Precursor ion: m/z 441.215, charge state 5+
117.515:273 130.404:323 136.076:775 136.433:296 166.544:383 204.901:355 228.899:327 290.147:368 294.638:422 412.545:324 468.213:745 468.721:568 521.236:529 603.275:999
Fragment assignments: {"136.076": "Y immonium", "290.147": "y2", "468.213": "b7++", "521.236": "y9++", "603.275": "y5"}
Rank 1: YYKEHVDILDVSHPTDDR (uncertain, 60%)
Neutral mass: 2201.039 Da

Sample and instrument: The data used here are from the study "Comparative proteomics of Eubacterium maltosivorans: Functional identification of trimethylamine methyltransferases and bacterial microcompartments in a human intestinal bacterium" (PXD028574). Organism(s): Eubacterium maltosivorans. Sample details: material: cells; medium: basal medium with 2.5 g/L peptone and 2.5 g/L yeast extract; time: late exponential phase. Proteolysis was carried out with trypsin. Instrument and fragmentation method: Orbitrap Exploris 480, HCD.